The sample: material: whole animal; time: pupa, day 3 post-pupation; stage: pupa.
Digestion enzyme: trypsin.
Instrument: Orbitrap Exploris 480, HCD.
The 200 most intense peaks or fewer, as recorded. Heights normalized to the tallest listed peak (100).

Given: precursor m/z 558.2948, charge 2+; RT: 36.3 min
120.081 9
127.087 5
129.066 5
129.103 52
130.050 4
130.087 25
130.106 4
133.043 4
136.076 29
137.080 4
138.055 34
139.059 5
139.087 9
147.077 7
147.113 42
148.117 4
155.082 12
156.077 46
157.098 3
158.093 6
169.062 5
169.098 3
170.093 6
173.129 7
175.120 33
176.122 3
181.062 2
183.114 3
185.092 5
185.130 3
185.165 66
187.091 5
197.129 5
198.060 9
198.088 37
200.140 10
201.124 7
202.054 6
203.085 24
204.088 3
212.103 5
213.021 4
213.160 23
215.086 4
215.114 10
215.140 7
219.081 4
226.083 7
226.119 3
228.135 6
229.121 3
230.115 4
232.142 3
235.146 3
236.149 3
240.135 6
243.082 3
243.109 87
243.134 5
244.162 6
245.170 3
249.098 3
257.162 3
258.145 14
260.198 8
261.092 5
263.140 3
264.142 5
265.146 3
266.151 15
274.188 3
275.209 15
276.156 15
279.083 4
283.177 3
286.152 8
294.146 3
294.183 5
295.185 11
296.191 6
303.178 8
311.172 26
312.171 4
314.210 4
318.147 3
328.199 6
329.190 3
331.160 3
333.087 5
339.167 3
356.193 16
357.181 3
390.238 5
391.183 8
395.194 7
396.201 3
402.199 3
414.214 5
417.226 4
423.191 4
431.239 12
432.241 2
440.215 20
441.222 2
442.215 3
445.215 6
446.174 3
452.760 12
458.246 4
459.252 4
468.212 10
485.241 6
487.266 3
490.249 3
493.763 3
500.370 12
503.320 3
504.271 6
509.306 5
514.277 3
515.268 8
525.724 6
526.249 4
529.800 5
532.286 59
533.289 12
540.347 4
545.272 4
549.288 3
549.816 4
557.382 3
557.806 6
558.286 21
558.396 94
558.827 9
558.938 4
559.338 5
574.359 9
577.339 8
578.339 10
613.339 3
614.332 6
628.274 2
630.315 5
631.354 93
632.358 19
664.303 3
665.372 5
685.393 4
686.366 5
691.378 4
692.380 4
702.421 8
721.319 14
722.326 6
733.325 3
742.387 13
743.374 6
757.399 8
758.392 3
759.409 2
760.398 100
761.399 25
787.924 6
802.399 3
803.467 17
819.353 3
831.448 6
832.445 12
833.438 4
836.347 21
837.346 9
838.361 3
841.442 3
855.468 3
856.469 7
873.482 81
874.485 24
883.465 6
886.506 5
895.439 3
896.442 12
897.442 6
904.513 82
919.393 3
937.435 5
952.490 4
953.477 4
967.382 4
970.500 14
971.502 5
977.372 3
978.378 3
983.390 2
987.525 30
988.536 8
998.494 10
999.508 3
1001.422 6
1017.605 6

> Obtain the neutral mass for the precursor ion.
1114.575 Da, i.e. (m/z − 1.00728) × 2.

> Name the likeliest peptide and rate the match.
(+57.02)-ANLEVTQQR
Chance of being right: 85%
Other candidates: none close

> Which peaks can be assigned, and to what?
y6 = 760.40; y5 = 631.35; b2 = 243.11; y7 = 873.48; y4 = 532.29; y1 = 175.12; y8 = 987.53; y6+i = 761.40; y7+i = 874.49; y5+i = 632.36; b3 = 356.19; y8-NH3 = 970.50; y6-H2O = 742.39; y3 = 431.24; y4+i = 533.29; b4-NH3 = 468.21; a2 = 215.11; y2-NH3 = 286.15; y8+i = 988.54; y2 = 303.18; b2-NH3 = 226.08; y6-NH3 = 743.37; b4 = 485.24; a3 = 328.20; y1-NH3 = 158.09; y5-NH3 = 614.33; b1 = 129.07; y3-NH3 = 414.21; y8-NH3+i = 971.50; prec-H2O^2 = 549.29; b3-NH3 = 339.17; y1+i = 176.12; y5-H2O = 613.34; y7-H2O = 855.47; y4-H2O = 514.28; y3+i = 432.24

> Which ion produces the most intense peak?
m/z 760.398 is labelled y6, which refers to the last 6 residues (EVTQQR), charge 1+.

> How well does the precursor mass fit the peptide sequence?
With a calculated m/z of 558.2938, the error comes to +1.8 ppm.